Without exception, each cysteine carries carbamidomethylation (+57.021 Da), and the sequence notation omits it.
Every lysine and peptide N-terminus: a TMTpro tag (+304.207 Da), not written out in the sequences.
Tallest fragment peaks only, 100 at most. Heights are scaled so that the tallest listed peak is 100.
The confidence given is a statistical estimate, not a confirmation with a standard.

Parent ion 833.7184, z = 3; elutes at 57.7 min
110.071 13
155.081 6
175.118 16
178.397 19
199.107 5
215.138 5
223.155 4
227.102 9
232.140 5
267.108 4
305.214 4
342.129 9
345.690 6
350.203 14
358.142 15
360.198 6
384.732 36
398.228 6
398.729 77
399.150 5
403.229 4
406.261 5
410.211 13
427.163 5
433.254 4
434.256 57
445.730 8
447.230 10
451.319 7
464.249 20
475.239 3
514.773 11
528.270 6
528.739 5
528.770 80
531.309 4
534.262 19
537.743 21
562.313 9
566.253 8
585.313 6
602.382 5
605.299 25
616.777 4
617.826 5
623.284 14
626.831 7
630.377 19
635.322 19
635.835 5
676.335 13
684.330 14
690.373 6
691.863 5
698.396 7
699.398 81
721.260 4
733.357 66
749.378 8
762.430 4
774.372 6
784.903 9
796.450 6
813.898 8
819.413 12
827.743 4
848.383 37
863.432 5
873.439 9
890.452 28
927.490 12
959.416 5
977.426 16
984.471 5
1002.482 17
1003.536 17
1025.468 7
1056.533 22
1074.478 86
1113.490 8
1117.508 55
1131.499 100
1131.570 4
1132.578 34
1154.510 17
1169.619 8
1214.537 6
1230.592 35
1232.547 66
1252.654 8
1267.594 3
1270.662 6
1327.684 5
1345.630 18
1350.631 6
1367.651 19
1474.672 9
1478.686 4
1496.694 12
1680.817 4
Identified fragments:
- 175.12: y1
- 232.14: y2
- 360.20: y4
- 447.23: y5
- 534.26: y6
- 605.30: y7
- 676.34: y8
- 733.36: y9
- 848.38: y10
- 977.43: y11
- 1074.48: y12
- 537.74: y12^2
- 1131.50: y13
- 566.25: y13^2
- 1232.55: y14
- 616.78: y14^2
- 1345.63: y15
- 1474.67: y16
- 434.26: b1
- 531.31: b2
- 630.38: b3
- 1025.47: b6
- 1154.51: b7
- 1267.59: b8
- 959.42: y11-H2O
- 528.74: y12-H2O^2
- 1113.49: y13-H2O
- 1214.54: y14-H2O
- 699.40: b4-H3PO4
- 796.45: b5-H3PO4
- 927.49: b6-H3PO4
- 1056.53: b7-H3PO4
- 1169.62: b8-H3PO4
- 1270.66: b9-H3PO4
- 1350.63: b9-H2O
- 1327.68: b10-H3PO4
- 406.26: a1
- 602.38: a3
- 155.08: internal GP
- 199.11: internal PE-CO
- 215.14: internal LT
- 227.10: internal PE
- 342.13: internal PED
- 358.14: internal PME
- 399.15: internal GPED
- 721.26: internal PVS(ph)PME
- 305.21: intact tag
Top hit: EPVS(ph)PMELTGPEDGAASSGAGR - very high
Modifications: phosphorylation on S4
Formula: C94[13C]7H165N26[15N]2O41PS
Monoisotopic mass: 2498.1321 Da
Intensity explained: 54%
Bonds covered: 18 of 21
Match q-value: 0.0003
Order not shown by the fragments: S4-M6, G19-A20
Apparently also in the isolation window: EQQEAIEHIDEVQNEIDR [z=3] - y3 403.23, b2 562.31, b3 690.37, y6 774.37, b4 819.41, y7 873.44, b5 890.45, y8 1002.48, b6 1003.54, y9 1117.51, b7 1132.58, y10 1230.59, y11 1367.65, y12 1496.69, y14 1680.82

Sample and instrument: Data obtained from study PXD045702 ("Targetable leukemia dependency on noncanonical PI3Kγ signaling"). The sample originates from Homo sapiens. The proteins were cleaved with trypsin. These are HCD spectra acquired on Orbitrap Fusion Lumos.